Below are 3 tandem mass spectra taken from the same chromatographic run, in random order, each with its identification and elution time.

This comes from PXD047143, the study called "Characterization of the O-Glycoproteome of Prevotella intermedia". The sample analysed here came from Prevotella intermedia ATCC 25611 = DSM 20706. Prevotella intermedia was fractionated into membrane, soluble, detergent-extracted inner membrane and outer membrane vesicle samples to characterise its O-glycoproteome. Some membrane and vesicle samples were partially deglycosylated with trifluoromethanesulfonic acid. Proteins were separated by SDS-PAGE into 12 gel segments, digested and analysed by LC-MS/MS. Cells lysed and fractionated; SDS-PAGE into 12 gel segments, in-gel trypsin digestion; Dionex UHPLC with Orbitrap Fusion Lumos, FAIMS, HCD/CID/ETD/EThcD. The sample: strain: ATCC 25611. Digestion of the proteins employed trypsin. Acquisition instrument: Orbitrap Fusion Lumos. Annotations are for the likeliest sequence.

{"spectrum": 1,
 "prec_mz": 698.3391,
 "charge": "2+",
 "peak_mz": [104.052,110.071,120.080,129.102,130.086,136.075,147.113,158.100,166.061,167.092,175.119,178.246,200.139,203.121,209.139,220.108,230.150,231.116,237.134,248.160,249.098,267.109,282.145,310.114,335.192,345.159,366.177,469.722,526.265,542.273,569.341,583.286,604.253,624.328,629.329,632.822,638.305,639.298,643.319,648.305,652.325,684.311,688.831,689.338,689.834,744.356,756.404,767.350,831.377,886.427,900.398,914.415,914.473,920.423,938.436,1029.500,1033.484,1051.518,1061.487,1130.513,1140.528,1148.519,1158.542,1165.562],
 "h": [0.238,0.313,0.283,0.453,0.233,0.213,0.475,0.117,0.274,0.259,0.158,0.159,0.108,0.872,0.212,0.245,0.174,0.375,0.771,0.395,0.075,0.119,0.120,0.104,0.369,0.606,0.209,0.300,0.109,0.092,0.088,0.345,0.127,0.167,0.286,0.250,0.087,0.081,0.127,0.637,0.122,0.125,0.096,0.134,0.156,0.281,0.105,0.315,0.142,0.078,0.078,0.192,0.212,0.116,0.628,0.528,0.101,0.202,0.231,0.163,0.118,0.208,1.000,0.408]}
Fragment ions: 104.052 (immonium M), 110.071 (immonium H), 120.080 (immonium F), 129.102 (y(1)-H2O), 130.086 (y(1)-NH3), 147.113 (y(1)), 203.121 (a(2)), 230.150 (y(2)-H2O), 231.116 (b(2)), 248.160 (y(2)), 310.114 (internal-H(cam)D), 335.192 (y(3)), 345.159 (b(3)), 469.722 (y(7)(2+)), 526.265 (y(8)(2+)), 583.286 (y(9)(2+)), 604.253 (internal-H(cam)DFF), 624.328 (a(5)), 629.329 (y(5)), 632.822 (y(10)(2+)), 652.325 (b(5)), 689.338 (p-H2O(2+)), 689.834 (p-H2O(2+) isotope), 744.356 (y(6)), 767.350 (b(6)), 886.427 (a(7)), 914.415 (b(7)), 920.423 (y(7)-H2O), 938.436 (y(7)), 1033.484 (a(8)), 1051.518 (y(8)), 1061.487 (b(8)), 1130.513 (b(9)-H2O), 1148.519 (b(9)), 1165.562 (y(9))
Best match: MVNLH(cam)DFFSTK
Confidence: 0.90
RT: 41.5 min

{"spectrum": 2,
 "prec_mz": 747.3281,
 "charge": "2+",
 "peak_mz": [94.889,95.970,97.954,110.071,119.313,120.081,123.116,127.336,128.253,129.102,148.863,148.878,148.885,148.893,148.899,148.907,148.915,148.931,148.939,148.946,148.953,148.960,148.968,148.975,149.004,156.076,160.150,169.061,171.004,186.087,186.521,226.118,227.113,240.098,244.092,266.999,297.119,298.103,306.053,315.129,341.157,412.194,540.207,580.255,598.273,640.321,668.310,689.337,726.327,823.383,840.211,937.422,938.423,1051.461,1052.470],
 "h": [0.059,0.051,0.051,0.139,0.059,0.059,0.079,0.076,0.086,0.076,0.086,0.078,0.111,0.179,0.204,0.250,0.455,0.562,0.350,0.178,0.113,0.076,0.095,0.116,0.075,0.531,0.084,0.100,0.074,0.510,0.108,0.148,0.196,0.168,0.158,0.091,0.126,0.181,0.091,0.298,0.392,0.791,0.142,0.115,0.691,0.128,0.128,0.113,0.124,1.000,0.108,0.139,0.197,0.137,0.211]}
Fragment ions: 110.071 (immonium H), 156.076 (y(1)), 169.061 (b(2)-NH3), 186.087 (b(2)), 226.118 (internal-PQ), 227.113 (y(2)), 244.092 (internal-NE), 297.119 (b(3)-H2O), 298.103 (b(3)-NH3), 315.129 (b(3)), 341.157 (y(3)), 412.194 (y(4)), 540.207 (b(5)-NH3), 598.273 (y(5)), 668.310 (internal-PQWANA), 726.327 (y(6)), 823.383 (y(7)), 937.422 (y(8)), 1051.461 (y(9))
Best match: ANEQNNPQWANAH
Confidence: 0.99
RT: 23.9 min

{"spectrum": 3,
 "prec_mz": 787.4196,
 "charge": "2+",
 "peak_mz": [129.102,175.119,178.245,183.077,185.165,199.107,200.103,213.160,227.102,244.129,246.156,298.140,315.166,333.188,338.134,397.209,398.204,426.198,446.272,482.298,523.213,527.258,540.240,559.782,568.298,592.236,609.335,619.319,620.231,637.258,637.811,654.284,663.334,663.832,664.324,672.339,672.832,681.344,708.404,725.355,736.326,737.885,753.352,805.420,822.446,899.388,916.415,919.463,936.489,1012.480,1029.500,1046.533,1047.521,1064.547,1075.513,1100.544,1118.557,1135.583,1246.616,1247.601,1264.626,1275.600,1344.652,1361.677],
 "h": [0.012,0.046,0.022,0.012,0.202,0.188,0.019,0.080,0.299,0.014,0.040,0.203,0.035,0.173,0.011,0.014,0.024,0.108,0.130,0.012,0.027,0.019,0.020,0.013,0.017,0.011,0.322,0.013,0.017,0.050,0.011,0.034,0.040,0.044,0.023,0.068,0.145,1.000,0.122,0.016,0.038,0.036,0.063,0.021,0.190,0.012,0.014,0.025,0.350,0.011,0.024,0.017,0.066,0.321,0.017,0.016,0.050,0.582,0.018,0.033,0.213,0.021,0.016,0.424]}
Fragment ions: 175.119 (y(1)), 185.165 (a(2)), 199.107 (internal-PE-CO), 200.103 (internal-AQ), 213.160 (b(2)), 227.102 (internal-PE), 246.156 (y(2)), 298.140 (internal-PEA), 333.188 (y(3)), 426.198 (internal-PEAQ), 446.272 (y(4)), 540.240 (internal-PEAQN), 559.782 (y(10)-NH3(2+)), 568.298 (y(10)(2+)), 609.335 (y(5)), 654.284 (internal-PEAQNN), 672.339 (y(12)-H2O(2+)), 672.832 (y(12)-NH3(2+)), 681.344 (y(12)(2+)), 708.404 (y(6)), 737.885 (y(13)(2+)), 805.420 (y(7)-NH3), 822.446 (y(7)), 919.463 (y(8)-NH3), 936.489 (y(8)), 1046.533 (y(9)-H2O), 1047.521 (y(9)-NH3), 1064.547 (y(9)), 1118.557 (y(10)-NH3), 1135.583 (y(10)), 1246.616 (y(11)-H2O), 1247.601 (y(11)-NH3), 1264.626 (y(11)), 1344.652 (y(12)-NH3), 1361.677 (y(12))
Best match: VLPEAQNNVYLSAR
Confidence: 0.99
RT: 35.4 min